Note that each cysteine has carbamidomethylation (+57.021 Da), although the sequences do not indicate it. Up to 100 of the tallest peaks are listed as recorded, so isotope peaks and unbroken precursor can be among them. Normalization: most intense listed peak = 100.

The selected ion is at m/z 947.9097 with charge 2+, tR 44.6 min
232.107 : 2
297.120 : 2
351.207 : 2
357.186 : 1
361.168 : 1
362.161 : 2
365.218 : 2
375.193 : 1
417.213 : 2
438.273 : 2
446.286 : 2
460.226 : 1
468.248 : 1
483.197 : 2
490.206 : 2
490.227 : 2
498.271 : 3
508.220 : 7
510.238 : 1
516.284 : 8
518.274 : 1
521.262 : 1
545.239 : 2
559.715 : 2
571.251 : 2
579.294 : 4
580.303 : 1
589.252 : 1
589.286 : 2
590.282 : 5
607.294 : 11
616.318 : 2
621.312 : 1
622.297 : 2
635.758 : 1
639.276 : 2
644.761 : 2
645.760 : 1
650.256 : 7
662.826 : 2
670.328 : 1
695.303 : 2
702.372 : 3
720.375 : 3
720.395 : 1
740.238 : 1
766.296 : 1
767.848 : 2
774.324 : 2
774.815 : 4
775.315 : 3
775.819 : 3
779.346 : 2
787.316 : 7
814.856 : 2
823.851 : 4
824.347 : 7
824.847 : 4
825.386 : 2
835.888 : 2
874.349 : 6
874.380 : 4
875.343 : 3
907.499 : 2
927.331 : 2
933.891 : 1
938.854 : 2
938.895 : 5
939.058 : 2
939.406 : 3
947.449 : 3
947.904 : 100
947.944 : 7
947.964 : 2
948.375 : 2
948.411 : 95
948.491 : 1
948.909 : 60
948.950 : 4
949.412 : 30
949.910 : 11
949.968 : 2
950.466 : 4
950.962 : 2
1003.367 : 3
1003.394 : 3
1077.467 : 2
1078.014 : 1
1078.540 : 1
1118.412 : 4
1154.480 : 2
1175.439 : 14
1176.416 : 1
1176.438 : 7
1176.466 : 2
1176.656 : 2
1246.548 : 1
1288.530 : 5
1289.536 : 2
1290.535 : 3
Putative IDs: {"FTVCVLGDESHCDEAR": "secure, 99%"}
Mods: only the fixed ones
Calculated mass: 1893.7985 Da
Intensity explained: 41%
Observed mass: 1893.805 Da
Peaks accounted for:
357.186 y3-H2O
375.193 y3
460.226 int. TVCV
490.206 b4-H2O
490.227 y4
508.220 b4
559.715 y9^2
579.294 a5
580.303 a5 13C
589.286 b5-H2O
607.294 b5
635.758 y11-H2O^2
644.761 y11^2
650.256 y5
702.372 b6-H2O
720.375 b6
774.324 y13^2
787.316 y6
814.856 y14-H2O^2
823.851 y14^2
824.347 y14^2 13C
824.847 y14^2 13C2
874.349 y7
874.380 y15^2
938.895 prec-H2O^2
947.904 prec^2
1003.394 y8
1118.412 y9
1175.439 y10
1176.438 y10 13C
1288.530 y11
1289.536 y11 13C
1290.535 y11 13C2

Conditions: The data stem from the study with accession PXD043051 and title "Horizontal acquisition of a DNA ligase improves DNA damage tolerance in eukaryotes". Origin (species): Adineta vaga. Recorded for this sample: material: whole animal soluble protein extract. The peptides come from proteins digested with trypsin. Measurements were performed with timsTOF Pro as the instrument.